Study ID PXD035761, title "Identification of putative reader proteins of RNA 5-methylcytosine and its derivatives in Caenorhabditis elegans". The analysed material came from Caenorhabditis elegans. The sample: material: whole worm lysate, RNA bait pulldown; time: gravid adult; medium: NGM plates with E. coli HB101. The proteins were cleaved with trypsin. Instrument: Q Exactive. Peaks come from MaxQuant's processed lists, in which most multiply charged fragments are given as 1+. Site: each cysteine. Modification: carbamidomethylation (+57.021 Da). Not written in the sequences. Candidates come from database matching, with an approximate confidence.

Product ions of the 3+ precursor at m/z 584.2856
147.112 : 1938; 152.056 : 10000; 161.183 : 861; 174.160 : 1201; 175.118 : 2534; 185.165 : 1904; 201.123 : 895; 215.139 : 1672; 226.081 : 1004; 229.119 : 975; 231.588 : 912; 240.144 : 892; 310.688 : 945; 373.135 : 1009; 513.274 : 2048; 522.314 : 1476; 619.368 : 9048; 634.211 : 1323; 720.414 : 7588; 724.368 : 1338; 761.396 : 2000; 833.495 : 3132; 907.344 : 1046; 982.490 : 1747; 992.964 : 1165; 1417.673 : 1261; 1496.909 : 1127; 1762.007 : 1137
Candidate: NEEGDMELITPPLHR
Probability correct: 90%
Also possible: n/a
PTMs: none | Share of listed intensity explained: 44% | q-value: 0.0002 | Protein match: Branched-chain-amino-acid aminotransferase, cytosolic (bcat-1, P54688) | Residues: 291-305 | Organism: Caenorhabditis elegans | Precursor neutral mass: 1749.835 Da | Order not shown by the fragments: N1-E3, G4-L8, P12-H14
Peak labels: y1 175.118, int. IT 215.139, b2-H2O 226.081, b3 373.135, y4 522.314, y5 619.368, y6 720.414, y7 833.495